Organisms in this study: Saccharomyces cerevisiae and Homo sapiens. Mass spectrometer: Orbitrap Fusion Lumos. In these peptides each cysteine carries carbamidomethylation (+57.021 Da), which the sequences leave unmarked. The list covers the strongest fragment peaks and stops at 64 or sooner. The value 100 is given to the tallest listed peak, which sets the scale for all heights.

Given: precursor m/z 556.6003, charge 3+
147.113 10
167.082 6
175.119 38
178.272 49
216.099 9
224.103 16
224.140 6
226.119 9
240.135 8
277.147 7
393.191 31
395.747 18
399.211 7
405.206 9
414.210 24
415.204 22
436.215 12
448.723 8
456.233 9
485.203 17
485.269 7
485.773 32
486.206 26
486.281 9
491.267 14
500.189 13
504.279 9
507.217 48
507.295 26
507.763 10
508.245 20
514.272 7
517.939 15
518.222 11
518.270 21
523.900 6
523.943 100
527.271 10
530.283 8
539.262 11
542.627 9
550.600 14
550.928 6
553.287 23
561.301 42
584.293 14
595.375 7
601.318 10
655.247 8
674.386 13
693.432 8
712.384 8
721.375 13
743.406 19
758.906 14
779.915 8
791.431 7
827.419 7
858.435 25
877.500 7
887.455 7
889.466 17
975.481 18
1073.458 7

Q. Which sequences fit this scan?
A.
- NRQQGKDS(ph)LGTVER 99%

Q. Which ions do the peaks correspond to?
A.
175.119  y1
504.279  y4
561.301  y5
674.386  y6
399.211  b3
527.271  b4
584.293  b5
712.384  b6
827.419  b7
414.210  b7++
743.406  y7-H3PO4
858.435  y8-H3PO4
405.206  b7-H2O++
448.723  b8-H3PO4++
523.943  precursor-H3PO4+++
550.600  precursor-H2O+++
550.928  precursor-NH3+++